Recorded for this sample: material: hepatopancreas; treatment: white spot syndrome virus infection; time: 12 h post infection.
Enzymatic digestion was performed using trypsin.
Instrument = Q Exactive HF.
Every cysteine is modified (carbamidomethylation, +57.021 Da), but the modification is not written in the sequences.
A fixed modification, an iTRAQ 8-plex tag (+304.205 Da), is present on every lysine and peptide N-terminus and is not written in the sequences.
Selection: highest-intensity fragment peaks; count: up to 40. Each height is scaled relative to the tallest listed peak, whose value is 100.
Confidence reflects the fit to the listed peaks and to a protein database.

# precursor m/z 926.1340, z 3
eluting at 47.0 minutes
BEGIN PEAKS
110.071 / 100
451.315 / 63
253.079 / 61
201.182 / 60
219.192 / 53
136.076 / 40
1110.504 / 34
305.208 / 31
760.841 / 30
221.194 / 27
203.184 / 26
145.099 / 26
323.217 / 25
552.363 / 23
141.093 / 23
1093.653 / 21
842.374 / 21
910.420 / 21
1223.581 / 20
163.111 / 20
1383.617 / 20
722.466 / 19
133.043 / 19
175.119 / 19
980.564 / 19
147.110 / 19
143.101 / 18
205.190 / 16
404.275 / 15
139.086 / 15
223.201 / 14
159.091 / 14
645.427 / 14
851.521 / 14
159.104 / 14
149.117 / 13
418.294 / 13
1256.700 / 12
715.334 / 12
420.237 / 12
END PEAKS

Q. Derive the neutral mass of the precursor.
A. The calculation (m/z − 1.00728) × 3 returns 2775.380 Da.

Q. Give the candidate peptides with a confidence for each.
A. TCTQDAEICHYLEEGLTK (almost certain, 99%)

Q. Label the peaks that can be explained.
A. 110.071 immonium H, 133.043 immonium C(cam), 136.076 immonium Y, 451.315 y1, 552.363 y2, 722.466 y4, 760.841 b10 2+, 842.374 b11 2+, 851.521 y5, 910.420 b5, 980.564 y6, 1093.653 y7, 1110.504 b7, 1223.581 b8, 1256.700 y8, 1383.617 b9

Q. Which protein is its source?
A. Putative ferritin light-chain subunit (C7M84_023354, A0A3R7MQT1), residues 181 to 198.

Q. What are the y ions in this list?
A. y1, y2, y4, y5, y6, y7 and y8.